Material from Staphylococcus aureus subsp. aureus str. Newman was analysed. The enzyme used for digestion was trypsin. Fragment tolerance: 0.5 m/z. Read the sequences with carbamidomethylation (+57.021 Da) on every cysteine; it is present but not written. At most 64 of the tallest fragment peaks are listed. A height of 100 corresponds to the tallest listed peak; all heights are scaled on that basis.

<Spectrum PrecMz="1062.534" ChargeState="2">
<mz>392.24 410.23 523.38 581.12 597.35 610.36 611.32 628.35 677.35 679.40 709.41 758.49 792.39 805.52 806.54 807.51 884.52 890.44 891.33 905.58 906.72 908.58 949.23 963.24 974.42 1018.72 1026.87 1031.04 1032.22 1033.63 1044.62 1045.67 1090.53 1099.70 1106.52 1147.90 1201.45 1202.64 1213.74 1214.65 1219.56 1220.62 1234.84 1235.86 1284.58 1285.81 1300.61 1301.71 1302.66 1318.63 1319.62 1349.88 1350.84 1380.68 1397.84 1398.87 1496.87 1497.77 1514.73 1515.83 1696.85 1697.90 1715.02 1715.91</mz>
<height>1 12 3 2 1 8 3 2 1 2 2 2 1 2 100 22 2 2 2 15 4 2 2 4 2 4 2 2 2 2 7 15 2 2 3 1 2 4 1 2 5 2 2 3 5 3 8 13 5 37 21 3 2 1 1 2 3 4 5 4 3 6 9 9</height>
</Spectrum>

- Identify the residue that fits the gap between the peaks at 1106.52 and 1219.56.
  The gap is 113.04, which matches leucine or isoleucine (L/I), residue mass 113.08.

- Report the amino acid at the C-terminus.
  It is arginine (R).

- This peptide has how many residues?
  19 residues.

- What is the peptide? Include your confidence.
  AQQNGEFDSEIVPVSIPQR(+10.01)
How sure: 0.99
Not ruled out: nothing close

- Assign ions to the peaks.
  410.23 y3+ +PQR(+10.01); 523.38 y4+ +I; 610.36 y5+ +S; 709.41 y6+ +V; 806.54 y7+ +P; 905.58 y8+ +V; 1018.72 y9+ +I; 1234.84 y11+ +SE; 1349.88 y12+ +D; 1496.87 y13+ +F; 963.24 y17++; 628.35 b6+; 890.44 b8+ +FD; 1106.52 b10+ +SE; 1219.56 b11+ +I; 1318.63 b12+ +V; 1514.73 b14+ +PV; 1715.02 b16+ +SI; 392.24 y3-H2O+; 1201.45 b11-H2O+; 1202.64 b11-NH3+; 1300.61 b12-H2O+; 1301.71 b12-NH3+; 1497.77 b14-NH3+; 1696.85 b16-H2O+; 1697.90 b16-NH3+; 807.51 y7+ iso1; 891.33 b8+ iso1; 906.72 y8+ iso1; 1220.62 b11+ iso1; 1302.66 b12-NH3+ iso1; 1319.62 b12+ iso1; 1350.84 y12+ iso1; 1515.83 b14+ iso1; 1715.91 b16+ iso1

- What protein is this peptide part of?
  Probable acetyl-CoA acyltransferase (SAV0354, Q99WM3), residues 189 to 207.

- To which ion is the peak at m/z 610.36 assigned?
  The peak at m/z 610.36 is assigned to y5+, which represents the last 5 residues (SIPQR), charge 1+.